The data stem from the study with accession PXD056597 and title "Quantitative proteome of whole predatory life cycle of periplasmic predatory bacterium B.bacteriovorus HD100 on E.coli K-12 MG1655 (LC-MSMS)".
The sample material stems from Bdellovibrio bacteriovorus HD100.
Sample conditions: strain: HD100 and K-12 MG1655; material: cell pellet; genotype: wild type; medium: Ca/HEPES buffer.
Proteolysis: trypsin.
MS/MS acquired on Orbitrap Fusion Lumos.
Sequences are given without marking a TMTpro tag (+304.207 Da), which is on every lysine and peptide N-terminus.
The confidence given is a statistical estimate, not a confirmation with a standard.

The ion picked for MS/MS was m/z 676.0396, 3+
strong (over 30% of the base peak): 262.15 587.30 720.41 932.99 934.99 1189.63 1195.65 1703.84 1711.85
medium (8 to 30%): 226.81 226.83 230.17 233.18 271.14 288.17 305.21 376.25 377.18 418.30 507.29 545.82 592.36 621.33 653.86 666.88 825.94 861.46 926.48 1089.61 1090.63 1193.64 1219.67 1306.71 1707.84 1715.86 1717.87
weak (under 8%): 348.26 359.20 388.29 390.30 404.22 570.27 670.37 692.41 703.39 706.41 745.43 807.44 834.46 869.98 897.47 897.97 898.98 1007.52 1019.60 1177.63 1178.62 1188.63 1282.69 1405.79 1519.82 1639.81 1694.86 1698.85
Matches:
1. AMNVSEAKPMAP(+15.99)R - good
2. AMNVSEAKPM(+15.99)APR - speculative
The fragments leave the site open.
Formula: C74[13C]14H150N20[15N]4O25S2
Monoisotopic mass: 2025.0996 Da
Precursor error: -1.3 ppm
Explained intensity: 34%
Source protein: Putative RNA-binding protein (rbpA, Q6MN64)
Protein positions: 73-85
Ion assignments, assuming the first: {"288.17": "y2", "359.20": "y3", "587.30": "y5", "1019.60": "y6", "1090.63": "y7", "545.82": "y7^2", "1219.67": "y8", "1306.71": "y9", "653.86": "y9^2", "1405.79": "y10", "703.39": "y10^2", "1519.82": "y11", "825.94": "y12^2", "376.25": "b1", "507.29": "b2", "621.33": "b3", "720.41": "b4", "807.44": "b5", "1007.52": "b7", "834.46": "b10^2", "869.98": "b11^2", "271.14": "y2-NH3", "570.27": "y5-NH3", "861.46": "b11-NH3^2", "348.26": "a1", "692.41": "a4", "670.37": "prec-NH3^3", "305.21": "intact tag"}